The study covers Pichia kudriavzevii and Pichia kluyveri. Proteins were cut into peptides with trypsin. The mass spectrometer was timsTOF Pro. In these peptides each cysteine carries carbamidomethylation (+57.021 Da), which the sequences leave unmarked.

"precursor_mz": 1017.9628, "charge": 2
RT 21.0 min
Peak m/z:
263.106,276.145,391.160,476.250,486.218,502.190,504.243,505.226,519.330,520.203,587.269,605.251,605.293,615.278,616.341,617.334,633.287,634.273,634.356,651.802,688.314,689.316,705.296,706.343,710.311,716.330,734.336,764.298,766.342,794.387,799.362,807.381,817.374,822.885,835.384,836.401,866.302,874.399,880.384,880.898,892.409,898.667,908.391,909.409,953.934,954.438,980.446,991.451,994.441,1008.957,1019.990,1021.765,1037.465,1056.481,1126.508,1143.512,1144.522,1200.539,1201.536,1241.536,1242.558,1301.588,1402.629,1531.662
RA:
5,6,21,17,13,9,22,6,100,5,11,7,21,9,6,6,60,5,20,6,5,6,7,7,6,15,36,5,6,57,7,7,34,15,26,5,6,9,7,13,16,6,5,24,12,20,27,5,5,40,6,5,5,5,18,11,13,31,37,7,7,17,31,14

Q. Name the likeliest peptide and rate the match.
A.
  GAFDLETTGYADCDPFKK: 0.99

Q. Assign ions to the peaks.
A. 391.160 is b4, 476.250 is a5, 504.243 is b5, 505.226 is int(FDLE), 519.330 is y4, 605.293 is a6, 615.278 is b6-H2O, 616.341 is y5-H2O, 617.334 is y5-NH3, 633.287 is b6, 634.356 is y5, 706.343 is a7, 716.330 is b7-H2O, 734.336 is b7, 766.342 is y13(2+), 794.387 is y6, 817.374 is b8-H2O, 822.885 is y14(2+), 835.384 is b8, 874.399 is b9-H2O, 880.384 is y15(2+), 892.409 is b9, 909.409 is y7, 953.934 is y16(2+), 954.438 is y16(2+)+i, 980.446 is y8, 1008.957 is p-H2O(2+), 1037.465 is b10-H2O, 1126.508 is b11, 1143.512 is y9, 1144.522 is y9+i, 1200.539 is y10, 1201.536 is y10+i, 1241.536 is b12, 1301.588 is y11, 1402.629 is y12, 1531.662 is y13